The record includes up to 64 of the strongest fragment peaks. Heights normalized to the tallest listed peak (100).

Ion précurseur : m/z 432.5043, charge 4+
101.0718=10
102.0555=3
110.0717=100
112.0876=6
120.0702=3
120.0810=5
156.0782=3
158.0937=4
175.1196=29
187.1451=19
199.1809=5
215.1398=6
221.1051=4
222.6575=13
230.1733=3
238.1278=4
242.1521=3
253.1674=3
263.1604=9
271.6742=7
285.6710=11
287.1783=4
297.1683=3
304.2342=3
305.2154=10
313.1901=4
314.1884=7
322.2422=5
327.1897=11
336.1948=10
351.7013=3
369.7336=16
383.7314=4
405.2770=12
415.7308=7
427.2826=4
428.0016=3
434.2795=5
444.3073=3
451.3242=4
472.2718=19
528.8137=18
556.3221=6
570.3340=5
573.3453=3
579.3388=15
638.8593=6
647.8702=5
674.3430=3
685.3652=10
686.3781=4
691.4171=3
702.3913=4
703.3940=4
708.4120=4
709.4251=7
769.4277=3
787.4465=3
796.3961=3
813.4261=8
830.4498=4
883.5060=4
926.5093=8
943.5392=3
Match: (+304.21)-QHTLLQEELRR
Estimated confidence: 99%
Modifications: a TMTpro tag on the N-terminus | Mass error: +4.1 ppm | Share of listed intensity explained: 75% | Backbone bonds with an ion: 9 of 10 | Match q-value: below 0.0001 | Source protein: Rho guanine nucleotide exchange factor 2 (Arhgef2, Q60875) | Position in protein: 809-819 | Organism: Mus musculus | Residues the ladder does not order: L9-R10
Explained peaks:
| m/z | ion |
|---|---|
| 110.0717 | imm(H) |
| 175.1196 | y1 |
| 472.2718 | y7^2 |
| 187.1451 | TL-28 internal |
| 528.8137 | y8^2 |
| 579.3388 | y9^2 |
| 222.6575 | y3^2 |
| 405.2770 | a1 |
| 327.1897 | b3-18^2 |
| 285.6710 | b2^2 |
| 685.3652 | y5-17 |
| 101.0718 | imm(Q) |
| 305.2154 | cleaved tag |
| 336.1948 | b3^2 |
| 813.4261 | y6-17 |
| 926.5093 | y7-17 |
| 415.7308 | y6^2 |
| 215.1398 | TL internal |
| 556.3221 | y4-17 |
| 112.0876 | imm(R-17) |
| 638.8593 | y10-18^2 |
| 647.8702 | y10^2 |
| 570.3340 | b2 |
| 383.7314 | b4-18^2 |
| 702.3913 | y5 |
| 830.4498 | y6 |
| 427.2826 | y3-17 |
| 158.0937 | y1-17 |
| 287.1783 | y4^2 |
| 102.0555 | imm(E) |
| 351.7013 | y5^2 |
| 444.3073 | y3 |
| 573.3453 | y4 |
| 943.5392 | y7 |
| 242.1521 | LQ internal |
| 428.0016 | p-18^4 |

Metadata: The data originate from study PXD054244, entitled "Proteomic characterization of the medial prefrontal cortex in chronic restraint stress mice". Origin (species): Mus musculus. Proteolytic enzyme: trypsin. Instrument | Orbitrap Fusion Lumos.